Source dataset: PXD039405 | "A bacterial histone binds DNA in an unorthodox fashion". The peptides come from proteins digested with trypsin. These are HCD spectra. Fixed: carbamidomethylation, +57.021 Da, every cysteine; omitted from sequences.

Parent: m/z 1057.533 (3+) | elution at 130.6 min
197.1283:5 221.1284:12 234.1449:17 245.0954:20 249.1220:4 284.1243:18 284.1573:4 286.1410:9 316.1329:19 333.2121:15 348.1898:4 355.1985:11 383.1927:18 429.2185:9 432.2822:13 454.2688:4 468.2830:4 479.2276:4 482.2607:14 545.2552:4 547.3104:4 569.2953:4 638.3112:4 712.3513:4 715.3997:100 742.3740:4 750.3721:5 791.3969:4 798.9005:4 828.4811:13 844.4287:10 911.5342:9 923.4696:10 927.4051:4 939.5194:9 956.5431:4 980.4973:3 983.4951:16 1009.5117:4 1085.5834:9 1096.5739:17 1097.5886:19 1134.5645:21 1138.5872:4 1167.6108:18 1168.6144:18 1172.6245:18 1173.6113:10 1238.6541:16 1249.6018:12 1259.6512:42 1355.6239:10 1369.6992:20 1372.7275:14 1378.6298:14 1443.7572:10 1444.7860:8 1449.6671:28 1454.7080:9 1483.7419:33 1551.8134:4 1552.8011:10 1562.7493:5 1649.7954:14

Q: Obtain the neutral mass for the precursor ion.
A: 3169.577 Da, obtained as 3 × (m/z − 1.00728).

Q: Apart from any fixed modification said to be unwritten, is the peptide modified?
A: Yes; oxidation on M16.

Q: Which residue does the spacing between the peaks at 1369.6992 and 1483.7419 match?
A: For a gap of 114.0427, the match is asparagine (N), with residue mass 114.0429.

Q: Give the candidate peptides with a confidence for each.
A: TFAQDVALHIAAMNPM[+15.9949]AISSEQIPADVVSK (confidence 98%)

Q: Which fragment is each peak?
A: 715.3997 = y(7), 1259.6512 = y(12), 1483.7419 = b(14), 245.0954 = int PM[+15.9949], 1369.6992 = b(13), 316.1329 = int PM[+15.9949]A, 284.1243 = int PAD, 1168.6144 = b(11)+i, 1167.6108 = b(11), 383.1927 = int PADV, 1172.6245 = y(11), 1096.5739 = b(10), 234.1449 = y(2), 1238.6541 = b(12), 983.4951 = b(9), 333.2121 = y(3), 1372.7275 = y(13), 482.2607 = int PADVV, 432.2822 = y(4), 828.4811 = y(8), 221.1284 = a(2), 1443.7572 = y(14), 844.4287 = y(16)^2, 286.1410 = int DVA, 1085.5834 = y(10), 939.5194 = y(9)-NH3, 429.2185 = int PM[+15.9949]AI, 547.3104 = y(5), 956.5431 = y(9), 742.3740 = b(14)^2, 569.2953 = int PADVVS, 249.1220 = b(2)

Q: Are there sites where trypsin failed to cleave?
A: Zero.

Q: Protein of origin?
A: Elongation factor Ts (tsf, P61331, Bdellovibrio bacteriovorus), residues 183 to 212.

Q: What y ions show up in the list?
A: y2, y3, y4, y5, y7, y8, y9, y10, y11, y12, y13, y14 and y16.